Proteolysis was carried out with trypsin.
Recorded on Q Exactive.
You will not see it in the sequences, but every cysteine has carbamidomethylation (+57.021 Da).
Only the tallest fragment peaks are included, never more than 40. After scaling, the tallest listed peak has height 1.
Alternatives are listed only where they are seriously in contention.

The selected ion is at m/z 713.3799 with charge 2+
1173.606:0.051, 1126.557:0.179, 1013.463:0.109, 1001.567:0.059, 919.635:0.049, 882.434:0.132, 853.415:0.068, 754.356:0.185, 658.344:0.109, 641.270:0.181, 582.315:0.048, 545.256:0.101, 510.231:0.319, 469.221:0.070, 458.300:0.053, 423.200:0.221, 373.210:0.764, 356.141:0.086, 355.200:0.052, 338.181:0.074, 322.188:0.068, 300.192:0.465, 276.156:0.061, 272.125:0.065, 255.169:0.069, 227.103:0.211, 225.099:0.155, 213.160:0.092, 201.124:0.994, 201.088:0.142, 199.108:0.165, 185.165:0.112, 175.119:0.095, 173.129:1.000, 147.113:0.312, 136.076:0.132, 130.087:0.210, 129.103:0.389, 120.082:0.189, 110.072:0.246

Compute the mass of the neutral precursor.
That works out to 1424.745 Da: (m/z − 1.00728) × 2.

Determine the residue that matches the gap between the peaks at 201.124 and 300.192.
A gap of 99.068 fits valine (V), residue mass 99.068.

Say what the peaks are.
* 147.113 = y1 +K
* 276.156 = y2 +E
* 373.210 = y3 +P
* 545.256 = y5 +GD
* 658.344 = y6 +L
* 882.434 = y8 +SH
* 1013.463 = y9 +M
* 1126.557 = y10 +L
* 201.124 = b2 +SL
* 300.192 = b3 +V
* 129.103 = y1-18
* 130.087 = y1-17
* 355.200 = y3-18
* 173.129 = a2
* 185.165 = int LV-28
* 199.108 = int PE-28
* 213.160 = int LV
* 225.099 = int SH
* 227.103 = int PE
* 338.181 = int SHL
* 356.141 = int MSH
* 423.200 = int HLGD
* 469.221 = int LMSH
* 110.072 = immonium H

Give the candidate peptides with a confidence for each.
SLVLMSHLGDPEK - confident

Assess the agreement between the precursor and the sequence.
The computed m/z is 713.3740; the error is therefore +8.3 ppm.

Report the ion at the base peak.
The m/z 173.129 peak is a2, meaning the first 2 residues (SL), charge 1+, minus CO.

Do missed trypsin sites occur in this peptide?
No.

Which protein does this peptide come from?
Phosphoglycerate kinase (pgk, A0A0B7GTT2, Treponema phagedenis), residues 53 to 65.